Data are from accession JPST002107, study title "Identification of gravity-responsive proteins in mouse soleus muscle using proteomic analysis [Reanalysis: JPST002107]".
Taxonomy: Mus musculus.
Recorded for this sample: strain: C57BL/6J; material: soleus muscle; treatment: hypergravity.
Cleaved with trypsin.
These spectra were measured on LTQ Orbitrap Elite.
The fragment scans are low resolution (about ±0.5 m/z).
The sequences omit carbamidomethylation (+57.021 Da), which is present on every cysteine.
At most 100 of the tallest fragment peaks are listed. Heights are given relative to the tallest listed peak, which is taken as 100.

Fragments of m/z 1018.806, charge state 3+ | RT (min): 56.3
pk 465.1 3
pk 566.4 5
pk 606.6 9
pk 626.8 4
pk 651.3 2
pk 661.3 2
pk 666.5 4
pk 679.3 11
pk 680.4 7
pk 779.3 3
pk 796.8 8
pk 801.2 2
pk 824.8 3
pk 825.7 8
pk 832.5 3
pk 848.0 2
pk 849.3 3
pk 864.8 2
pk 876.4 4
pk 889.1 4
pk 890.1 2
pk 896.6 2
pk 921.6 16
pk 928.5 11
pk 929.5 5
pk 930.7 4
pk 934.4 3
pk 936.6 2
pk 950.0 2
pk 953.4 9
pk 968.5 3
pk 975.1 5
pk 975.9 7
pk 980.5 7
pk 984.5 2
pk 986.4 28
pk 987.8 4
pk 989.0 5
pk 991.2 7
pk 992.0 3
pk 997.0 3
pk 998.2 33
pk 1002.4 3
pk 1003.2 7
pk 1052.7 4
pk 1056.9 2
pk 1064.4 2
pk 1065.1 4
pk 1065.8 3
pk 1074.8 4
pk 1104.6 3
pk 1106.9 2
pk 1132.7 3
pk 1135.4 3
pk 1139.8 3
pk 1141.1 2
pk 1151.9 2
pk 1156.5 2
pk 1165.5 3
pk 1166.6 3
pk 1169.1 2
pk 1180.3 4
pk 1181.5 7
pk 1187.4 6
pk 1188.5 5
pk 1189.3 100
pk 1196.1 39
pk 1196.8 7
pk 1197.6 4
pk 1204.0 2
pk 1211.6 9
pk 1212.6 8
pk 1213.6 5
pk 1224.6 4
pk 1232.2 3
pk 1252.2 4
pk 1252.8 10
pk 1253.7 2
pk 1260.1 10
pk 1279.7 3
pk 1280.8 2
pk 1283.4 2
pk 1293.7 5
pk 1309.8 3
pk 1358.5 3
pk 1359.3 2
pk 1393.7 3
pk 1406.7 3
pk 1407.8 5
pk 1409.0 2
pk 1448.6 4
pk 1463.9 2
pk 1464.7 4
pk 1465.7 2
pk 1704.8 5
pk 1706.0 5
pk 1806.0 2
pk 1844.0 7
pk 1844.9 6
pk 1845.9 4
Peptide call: GLPGP[Oxidation]P[Oxidation]GAP[Oxidation]GPQGFQGPPGEPGEPGGSGPM[Oxidation]GPR, probability 20%; GLP[Oxidation]GP[Oxidation]PGAP[Oxidation]GPQGFQGPPGEPGEPGGSGPM[Oxidation]GPR, probability 20%
The peaks do not settle the modification site.
Peak identities (top candidate):
- 928.5: y10
- 679.3: b8
- 1252.8: y27(2+)
- 606.6: y13(2+)
- 1211.6: y13
- 953.4: y20-H2O(2+)
- 1212.6: y13 M+1
- 796.8: y17(2+)
- 1844.0: b20
- 1844.9: b20 M+1
- 929.5: y10 M+1
- 1074.8: b12
- 889.1: y19(2+)
- 1406.7: b15
- 1141.1: b25(2+)
- 1463.9: b16